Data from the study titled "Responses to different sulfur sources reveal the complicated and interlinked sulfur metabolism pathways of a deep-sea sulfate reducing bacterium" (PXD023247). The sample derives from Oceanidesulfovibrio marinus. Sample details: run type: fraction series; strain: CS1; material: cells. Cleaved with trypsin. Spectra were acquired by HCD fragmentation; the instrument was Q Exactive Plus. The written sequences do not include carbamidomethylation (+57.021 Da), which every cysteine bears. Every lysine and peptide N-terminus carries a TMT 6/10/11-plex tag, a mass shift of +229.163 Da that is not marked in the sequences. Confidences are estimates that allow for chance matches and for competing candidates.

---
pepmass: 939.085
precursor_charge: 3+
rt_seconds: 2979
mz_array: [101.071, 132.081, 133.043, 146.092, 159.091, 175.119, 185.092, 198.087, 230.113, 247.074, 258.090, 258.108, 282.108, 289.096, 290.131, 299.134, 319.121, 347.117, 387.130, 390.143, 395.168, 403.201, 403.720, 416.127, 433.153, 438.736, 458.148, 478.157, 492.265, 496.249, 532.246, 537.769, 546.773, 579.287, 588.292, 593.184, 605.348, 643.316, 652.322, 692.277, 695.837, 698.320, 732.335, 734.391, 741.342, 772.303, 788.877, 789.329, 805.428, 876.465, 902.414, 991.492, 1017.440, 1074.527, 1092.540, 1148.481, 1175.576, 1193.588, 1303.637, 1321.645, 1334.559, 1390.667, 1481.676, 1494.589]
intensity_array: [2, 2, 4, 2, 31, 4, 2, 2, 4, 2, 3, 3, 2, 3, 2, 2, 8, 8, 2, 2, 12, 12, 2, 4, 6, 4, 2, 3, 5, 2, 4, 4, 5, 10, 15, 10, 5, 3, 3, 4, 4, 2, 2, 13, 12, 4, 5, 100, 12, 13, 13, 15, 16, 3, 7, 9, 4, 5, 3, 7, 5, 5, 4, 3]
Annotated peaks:
- y1, 175.119
- y4, 403.201
- y5, 532.246
- y6, 692.277
- y7, 789.329
- y7^2, 395.168
- y8, 902.414
- y9, 1017.440
- y10, 1148.481
- y11, 1334.559
- y12, 1494.589
- b2, 492.265
- b3, 605.348
- b4, 734.391
- b5, 805.428
- b6, 876.465
- b7, 991.492
- b8, 1092.540
- b9, 1193.588
- b10, 1321.645
- b11, 1481.676
- y7-17, 772.303
- b8-18, 1074.527
- b9-18, 1175.576
- b10-18, 1303.637
- internal TQ, 230.113
- internal MD, 247.074
- internal PC, 258.090
- internal AAD, 258.108
- internal QC, 289.096
- internal CW-28, 319.121
- internal CW, 347.117
- internal PCE, 387.130
- internal TQC, 390.143
- internal WMD, 433.153
- internal CWM, 478.157
- internal CWMD, 593.184
- imm. Q, 101.071
- imm. C(cam), 133.043
- imm. W, 159.091
Plausible peptides: {"FDIEAADTTQCWMDIPCEGGNR": "99%"}
Mods: only the fixed ones
Formula: C115[13C]4H180N31[15N]O41S3
Calculated mass: 2814.2250 Da
Bonds covered: 18 of 21
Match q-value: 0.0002
Neutral mass: 2814.233 Da
Residues the ladder does not order: F1-D2, G19-N21